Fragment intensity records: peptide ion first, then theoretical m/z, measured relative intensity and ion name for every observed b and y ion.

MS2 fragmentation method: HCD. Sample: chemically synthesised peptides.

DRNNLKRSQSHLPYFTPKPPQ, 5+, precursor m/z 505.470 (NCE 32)
341.18  1000 = y3; 483.93  996 = b12+++; 570.63  595 = b14+++; 725.39  550 = b12++; 566.33  422 = y5;
516.28  355 = b13+++; 446.23  351 = b11+++; 668.85  316 = b11++; 283.67  188 = y5++; 244.13  111 = y2;
619.66  102 = b15+++; 855.45  85 = b14++; 469.28  84 = y4; 667.38  73 = y6; 147.08  54 = y1;
334.19  31 = y6++; 814.45  19 = y7; 600.32  17 = b10++; 653.34  15 = b16+++; 500.22  12 = b4;
773.91  9 = b13++; 537.78  7 = y9++; 449.25  6 = b7++; 928.98  6 = b15++; 556.80  5 = b9++

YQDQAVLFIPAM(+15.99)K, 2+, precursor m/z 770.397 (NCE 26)
462.24  1000 = y4; 835.47  285 = y7; 292.13  256 = b2; 1248.67  200 = y11; 722.39  191 = y6;
934.54  163 = y8; 575.32  162 = y5; 1005.58  110 = y9; 407.16  109 = b3; 606.25  105 = b5;
705.32  77 = b6; 965.47  67 = b8; 1078.56  60 = b9; 535.21  55 = b4; 818.40  43 = b7;
294.15  43 = y2; 1133.64  41 = y10; 365.19  26 = y3; 147.11  15 = y1; 688.87  13 = y12++;
1376.72  2 = y12; 567.32  2 = y10++

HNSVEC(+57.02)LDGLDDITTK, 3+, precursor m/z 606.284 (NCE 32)
727.28  1000 = b6; 692.35  927 = y6; 977.48  876 = y9; 567.25  857 = b5; 862.45  684 = y8;
438.21  453 = b4; 349.21  420 = y3; 577.32  263 = y5; 1012.42  243 = b9; 252.11  211 = b2;
805.43  202 = y7; 462.29  175 = y4; 248.16  162 = y2; 339.14  152 = b3; 840.37  151 = b7;
147.11  134 = y1; 1090.56  127 = y10; 284.13  106 = b5++; 955.39  100 = b8; 364.15  65 = b6++;
219.61  40 = b4++; 403.22  32 = y7++